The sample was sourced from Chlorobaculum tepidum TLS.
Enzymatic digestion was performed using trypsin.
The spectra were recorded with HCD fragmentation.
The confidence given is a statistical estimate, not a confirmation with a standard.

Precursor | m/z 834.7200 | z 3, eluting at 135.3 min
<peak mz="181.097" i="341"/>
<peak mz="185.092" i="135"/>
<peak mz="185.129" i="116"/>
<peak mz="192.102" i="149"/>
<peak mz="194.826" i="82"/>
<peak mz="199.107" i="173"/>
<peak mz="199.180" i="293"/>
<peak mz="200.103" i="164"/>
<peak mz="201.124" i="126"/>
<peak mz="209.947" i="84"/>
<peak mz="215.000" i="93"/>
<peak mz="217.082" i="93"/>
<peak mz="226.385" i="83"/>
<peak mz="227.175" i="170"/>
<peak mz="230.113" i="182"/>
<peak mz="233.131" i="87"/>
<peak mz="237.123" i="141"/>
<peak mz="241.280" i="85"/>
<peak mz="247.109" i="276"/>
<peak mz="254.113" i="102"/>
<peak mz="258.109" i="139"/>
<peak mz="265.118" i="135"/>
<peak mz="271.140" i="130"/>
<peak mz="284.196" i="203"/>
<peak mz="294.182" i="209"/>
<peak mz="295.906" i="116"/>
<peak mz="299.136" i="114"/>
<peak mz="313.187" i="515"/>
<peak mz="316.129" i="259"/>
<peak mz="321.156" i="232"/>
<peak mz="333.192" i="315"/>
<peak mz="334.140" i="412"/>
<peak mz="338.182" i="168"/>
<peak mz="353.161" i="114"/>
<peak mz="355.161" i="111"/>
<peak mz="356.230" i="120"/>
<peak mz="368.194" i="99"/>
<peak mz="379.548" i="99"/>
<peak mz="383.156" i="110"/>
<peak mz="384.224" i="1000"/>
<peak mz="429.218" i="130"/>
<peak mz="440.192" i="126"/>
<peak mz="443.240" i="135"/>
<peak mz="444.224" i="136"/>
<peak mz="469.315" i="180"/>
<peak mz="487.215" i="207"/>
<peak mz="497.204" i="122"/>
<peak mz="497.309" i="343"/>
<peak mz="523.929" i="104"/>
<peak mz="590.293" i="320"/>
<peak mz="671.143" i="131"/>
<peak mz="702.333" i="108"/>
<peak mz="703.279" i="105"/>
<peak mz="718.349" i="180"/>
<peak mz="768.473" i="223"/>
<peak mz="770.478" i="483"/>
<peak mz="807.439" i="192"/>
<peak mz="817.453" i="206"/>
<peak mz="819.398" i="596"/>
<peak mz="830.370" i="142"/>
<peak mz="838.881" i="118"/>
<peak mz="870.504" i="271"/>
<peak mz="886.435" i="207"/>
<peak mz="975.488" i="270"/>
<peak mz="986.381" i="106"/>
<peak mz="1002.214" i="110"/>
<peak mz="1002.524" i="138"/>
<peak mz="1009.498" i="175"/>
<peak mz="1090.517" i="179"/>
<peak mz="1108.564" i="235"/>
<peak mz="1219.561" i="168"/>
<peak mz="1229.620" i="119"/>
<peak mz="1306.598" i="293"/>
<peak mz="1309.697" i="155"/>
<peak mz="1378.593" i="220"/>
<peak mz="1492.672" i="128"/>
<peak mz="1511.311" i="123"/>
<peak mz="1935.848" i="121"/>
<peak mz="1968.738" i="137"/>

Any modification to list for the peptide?
Modifications to report: none.

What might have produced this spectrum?
1) YTSYPTIPSWSEDGVTQEQWK, probability 0.99

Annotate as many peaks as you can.
819.398  y6
334.140  b3-H2O
590.293  y4
333.192  y2
1306.598  y11
247.109  b2-H2O
975.488  y8
487.215  internal TQEQ
718.349  y5
1090.517  y9
1219.561  y10
830.370  y14-NH3(2+)
237.123  a2
444.224  y3-NH3
265.118  b2
443.240  y3-H2O
1492.672  y12
497.204  b4-H2O
838.881  y14(2+)

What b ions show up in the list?
b2.